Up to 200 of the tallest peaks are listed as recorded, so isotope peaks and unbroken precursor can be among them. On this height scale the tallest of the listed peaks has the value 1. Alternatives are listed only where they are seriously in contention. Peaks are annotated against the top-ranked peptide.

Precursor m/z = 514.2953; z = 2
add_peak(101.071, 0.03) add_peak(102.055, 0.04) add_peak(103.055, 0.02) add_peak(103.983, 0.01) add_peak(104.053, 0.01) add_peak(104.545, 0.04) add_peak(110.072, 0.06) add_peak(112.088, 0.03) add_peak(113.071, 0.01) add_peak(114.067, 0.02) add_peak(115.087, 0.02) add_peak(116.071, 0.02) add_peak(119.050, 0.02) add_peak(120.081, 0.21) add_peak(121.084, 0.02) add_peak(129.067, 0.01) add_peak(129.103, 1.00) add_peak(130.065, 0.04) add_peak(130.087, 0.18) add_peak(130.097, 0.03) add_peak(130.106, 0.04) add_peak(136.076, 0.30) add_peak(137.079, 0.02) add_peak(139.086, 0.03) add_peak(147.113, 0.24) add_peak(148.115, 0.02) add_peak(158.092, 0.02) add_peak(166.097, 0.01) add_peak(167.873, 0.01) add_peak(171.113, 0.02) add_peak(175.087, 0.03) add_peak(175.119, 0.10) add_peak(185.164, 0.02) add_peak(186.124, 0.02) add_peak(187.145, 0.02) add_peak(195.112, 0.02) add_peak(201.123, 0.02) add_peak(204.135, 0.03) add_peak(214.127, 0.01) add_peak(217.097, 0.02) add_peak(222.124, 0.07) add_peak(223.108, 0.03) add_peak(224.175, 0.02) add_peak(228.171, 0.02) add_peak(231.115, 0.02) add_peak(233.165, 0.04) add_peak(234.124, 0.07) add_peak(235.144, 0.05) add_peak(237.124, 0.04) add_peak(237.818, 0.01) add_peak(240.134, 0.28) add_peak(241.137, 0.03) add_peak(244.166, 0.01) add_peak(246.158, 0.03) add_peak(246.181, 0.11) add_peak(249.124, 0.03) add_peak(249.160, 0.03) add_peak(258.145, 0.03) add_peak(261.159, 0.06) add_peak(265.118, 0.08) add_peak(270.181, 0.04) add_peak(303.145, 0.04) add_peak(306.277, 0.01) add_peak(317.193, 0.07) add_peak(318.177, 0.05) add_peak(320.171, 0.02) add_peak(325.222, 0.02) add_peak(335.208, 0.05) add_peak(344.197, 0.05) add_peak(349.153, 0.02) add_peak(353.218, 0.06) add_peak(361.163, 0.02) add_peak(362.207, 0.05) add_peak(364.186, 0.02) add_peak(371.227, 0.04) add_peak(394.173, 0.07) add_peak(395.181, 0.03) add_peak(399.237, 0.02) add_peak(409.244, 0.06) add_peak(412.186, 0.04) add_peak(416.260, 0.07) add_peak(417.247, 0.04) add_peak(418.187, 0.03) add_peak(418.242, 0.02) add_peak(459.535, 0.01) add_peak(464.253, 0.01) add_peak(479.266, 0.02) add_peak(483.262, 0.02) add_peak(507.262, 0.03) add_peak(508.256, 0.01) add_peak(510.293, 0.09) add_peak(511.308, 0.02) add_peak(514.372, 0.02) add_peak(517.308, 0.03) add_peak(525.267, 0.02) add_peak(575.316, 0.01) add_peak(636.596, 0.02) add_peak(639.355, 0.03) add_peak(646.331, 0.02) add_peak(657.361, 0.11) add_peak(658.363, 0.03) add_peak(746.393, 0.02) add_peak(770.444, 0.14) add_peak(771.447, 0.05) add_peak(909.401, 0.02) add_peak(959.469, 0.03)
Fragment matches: y1 +K = 147.113; y2 +V = 246.181; y3 +Y = 409.244; y4 +T = 510.293; y5 +F = 657.361; y6 +L = 770.444; b2 +EK = 258.145; b3 +L = 371.227; y1-H2O = 129.103; y1-NH3 = 130.087; y2-H2O = 228.171; y5-H2O = 639.355; b2-H2O = 240.134; b3-H2O = 353.218; a1 = 102.055; int. LFT-H2O = 344.197; int. LFT = 362.207; int. TYV = 364.186; int. FTY-H2O = 394.173; int. FTY = 412.186; int. LFTY = 525.267; imm. F = 120.081; imm. Y = 136.076; imm. F isotope = 121.084; imm. Y isotope = 137.079; y1 isotope = 148.115; b2-H2O isotope = 241.137; int. FTY-H2O isotope = 395.181; y5 isotope = 658.363; y6 isotope = 771.447
Assignment: EKLFTYVK
Certainty: firm
Molecular formula: C50H78N10O13
Backbone bonds with an ion: 6 of 7
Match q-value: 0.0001
Source protein: Argininosuccinate synthase (argG, Q7WKW7)
Location: 418-425
Taxon: Bordetella bronchiseptica
Measured neutral mass: 1026.576 Da
Stretches of unproven order: E1-K2

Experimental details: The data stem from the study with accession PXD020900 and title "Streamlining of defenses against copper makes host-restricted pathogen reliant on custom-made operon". The sample analysed here came from Bordetella bronchiseptica. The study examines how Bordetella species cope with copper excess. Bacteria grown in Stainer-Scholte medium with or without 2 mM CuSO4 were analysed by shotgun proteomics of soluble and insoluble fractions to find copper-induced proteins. Sample conditions: material: cells; medium: Stainer-Scholte medium. Peptides were produced with trypsin as the protease. Which instrument? Q Exactive.